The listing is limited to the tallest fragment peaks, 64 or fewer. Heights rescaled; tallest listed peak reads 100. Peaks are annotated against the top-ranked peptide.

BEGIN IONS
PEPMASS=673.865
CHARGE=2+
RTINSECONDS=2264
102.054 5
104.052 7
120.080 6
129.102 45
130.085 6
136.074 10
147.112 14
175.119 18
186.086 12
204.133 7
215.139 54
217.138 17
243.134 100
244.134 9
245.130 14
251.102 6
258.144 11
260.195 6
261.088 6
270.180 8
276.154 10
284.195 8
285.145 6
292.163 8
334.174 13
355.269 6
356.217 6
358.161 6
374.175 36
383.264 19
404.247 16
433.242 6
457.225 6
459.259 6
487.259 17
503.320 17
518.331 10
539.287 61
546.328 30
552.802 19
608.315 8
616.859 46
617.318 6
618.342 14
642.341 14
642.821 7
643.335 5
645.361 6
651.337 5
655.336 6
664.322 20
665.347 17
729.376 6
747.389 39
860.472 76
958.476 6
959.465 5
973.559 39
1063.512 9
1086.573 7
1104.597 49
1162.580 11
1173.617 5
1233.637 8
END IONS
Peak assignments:
- y1 +K, 147.112
- y2 +E, 276.154
- y3 +K, 404.247
- y4 +V, 503.320
- y5 +D, 618.342
- y6 +E, 747.389
- y7 +L, 860.472
- y8 +L, 973.559
- y9 +M, 1104.597
- y9^2, 552.802
- y10 +E, 1233.637
- y10^2, 617.318
- b2 +LE, 243.134
- b3 +M, 374.175
- b4 +L, 487.259
- b6 +LE, 729.376
- y1-H2O, 129.102
- y1-NH3, 130.085
- y2-H2O, 258.144
- y9-H2O, 1086.573
- y10-H2O^2, 608.315
- a2, 215.139
- precursor-NH3^2, 665.347
- ML-CO internal, 217.138
- ML internal, 245.130
- EM internal, 261.088
- LLE internal, 356.217
- LED internal, 358.161
- imm E, 102.054
- imm M, 104.052
Match: LEMLLEDVKEK
How sure: firm
Alternatives: none found
PTMs: none; Molecular formula: C59H103N13O20S; Explained intensity: 62%; Cleavages seen: 10 of 10; Measured neutral mass: 1345.715 Da; Order taken from the database: none

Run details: Sample conditions: run type: standard. Fragmentation type: HCD. Origin: chemical peptide synthesis.